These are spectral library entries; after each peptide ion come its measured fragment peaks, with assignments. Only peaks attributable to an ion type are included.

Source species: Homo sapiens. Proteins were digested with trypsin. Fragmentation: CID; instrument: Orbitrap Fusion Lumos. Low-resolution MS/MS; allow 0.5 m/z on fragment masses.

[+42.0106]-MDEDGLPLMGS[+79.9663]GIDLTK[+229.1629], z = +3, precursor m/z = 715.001
376.45,72(y1) 477.31,51(y2)
550.33,28(y8²⁺) 590.28,54(b5 or y3)
616.04,20(y9²⁺) 654.25,15(b12-H2O²⁺)
703.14,100(b6) 720.89,19(y11²⁺)
806.02,25(y13²⁺) 863.48,16(y14²⁺)
Match confidence: secure, 99%

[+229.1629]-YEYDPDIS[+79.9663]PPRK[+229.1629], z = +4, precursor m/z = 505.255
406.98,100(y8³⁺) 445.39,9(y9³⁺)
447.24,2(y5²⁺) 454.92,5(y6-H3PO4²⁺)
522.30,12(b2) 523.29,1(b2+i)
609.88,53(y8²⁺) 685.23,5(b3)
800.31,26(b4)
Match confidence: secure, 99%

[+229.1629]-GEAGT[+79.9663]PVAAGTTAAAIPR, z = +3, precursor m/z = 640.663
272.09,32(y2) 385.26,35(y3)
456.10,47(y4) 483.21,11(b9-H3PO4²⁺)
527.40,37(y5) 532.30,36(b9²⁺)
560.77,16(b10²⁺) 598.32,30(y6 or y13²⁺)
627.23,15(b5-H3PO4) 634.66,77(precursor-H2O³⁺)
697.26,13(b13²⁺ or a5) 699.36,17(y7)
717.45,14(y15²⁺) 724.02,20(b14-H2O²⁺)
732.90,59(b14²⁺) 768.34,100(b15²⁺)
816.02,13(b16-H2O²⁺) 824.92,82(b16²⁺)
857.42,23(y9) 921.34,19(b7)
928.59,13(y10) 992.33,14(b8)
Match confidence: secure, 99%